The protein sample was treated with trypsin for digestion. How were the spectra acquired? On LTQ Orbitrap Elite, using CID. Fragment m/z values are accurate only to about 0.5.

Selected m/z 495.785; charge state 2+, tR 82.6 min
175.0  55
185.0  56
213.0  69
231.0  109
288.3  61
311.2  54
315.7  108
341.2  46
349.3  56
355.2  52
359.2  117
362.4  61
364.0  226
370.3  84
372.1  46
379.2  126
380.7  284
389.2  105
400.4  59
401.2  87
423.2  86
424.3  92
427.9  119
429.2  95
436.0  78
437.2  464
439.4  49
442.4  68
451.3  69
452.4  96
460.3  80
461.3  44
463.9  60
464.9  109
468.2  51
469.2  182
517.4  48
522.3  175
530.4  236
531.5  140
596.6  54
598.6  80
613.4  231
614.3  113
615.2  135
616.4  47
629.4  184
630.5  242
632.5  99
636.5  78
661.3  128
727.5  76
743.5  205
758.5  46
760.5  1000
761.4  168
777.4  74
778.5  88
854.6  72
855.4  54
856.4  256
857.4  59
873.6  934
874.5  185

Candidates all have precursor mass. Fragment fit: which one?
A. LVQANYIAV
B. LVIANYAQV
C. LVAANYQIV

The answer is C, LVAANYQIV. Matched b and y ion counts: 5 for A, 3 for B and 11 for C.

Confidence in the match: very high
Marked peaks: 185.0 = a2 | 231.0 = y2 | 341.2 = y3-H2O | 355.2 = b4 | 359.2 = y3 | 451.3 = b5-H2O | 452.4 = b5-NH3 | 469.2 = b5 | 522.3 = y4 | 615.2 = b6-NH3 | 616.4 = b6-NH3+i | 632.5 = b6 | 636.5 = y5 | 743.5 = b7-NH3 | 760.5 = b7 | 761.4 = b7+i | 778.5 = y7 | 856.4 = b8-NH3 | 857.4 = b8-NH3+i | 873.6 = b8 | 874.5 = b8+i